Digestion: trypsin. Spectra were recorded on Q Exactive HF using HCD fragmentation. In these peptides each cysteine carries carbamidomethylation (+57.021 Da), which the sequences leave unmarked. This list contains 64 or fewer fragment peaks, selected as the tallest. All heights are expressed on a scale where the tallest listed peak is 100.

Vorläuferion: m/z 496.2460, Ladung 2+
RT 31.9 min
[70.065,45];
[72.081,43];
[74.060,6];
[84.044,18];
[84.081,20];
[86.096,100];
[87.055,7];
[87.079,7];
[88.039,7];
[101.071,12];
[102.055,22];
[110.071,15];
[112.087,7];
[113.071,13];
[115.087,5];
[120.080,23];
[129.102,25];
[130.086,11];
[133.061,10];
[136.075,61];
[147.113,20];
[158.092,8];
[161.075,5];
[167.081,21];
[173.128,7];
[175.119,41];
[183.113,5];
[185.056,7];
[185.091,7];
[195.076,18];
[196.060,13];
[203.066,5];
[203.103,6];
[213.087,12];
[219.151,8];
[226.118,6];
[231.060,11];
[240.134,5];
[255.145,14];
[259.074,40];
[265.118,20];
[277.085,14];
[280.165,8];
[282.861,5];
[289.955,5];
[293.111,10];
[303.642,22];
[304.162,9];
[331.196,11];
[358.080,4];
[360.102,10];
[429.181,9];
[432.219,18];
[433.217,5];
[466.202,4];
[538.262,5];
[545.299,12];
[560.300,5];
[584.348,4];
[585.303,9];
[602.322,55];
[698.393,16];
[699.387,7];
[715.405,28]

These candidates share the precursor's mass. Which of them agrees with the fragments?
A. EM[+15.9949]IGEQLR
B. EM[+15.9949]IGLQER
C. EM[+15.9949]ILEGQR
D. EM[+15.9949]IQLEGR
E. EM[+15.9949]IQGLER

The peptide is EM[+15.9949]IGLQER (B).

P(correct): 99%
Fragment assignments: 84.044: E-H2O immonium | 86.096: L/I immonium | 101.071: Q immonium | 102.055: a1 | 112.087: R-NH3 immonium | 158.092: y1-NH3 | 175.119: y1 | 213.087: b2-CH4SO | 259.074: b2-H2O | 277.085: b2 | 304.162: y2 | 429.181: b4-H2O | 432.219: y3 | 545.299: y4 | 585.303: y5-NH3 | 602.322: y5 | 698.393: y6-NH3 | 715.405: y6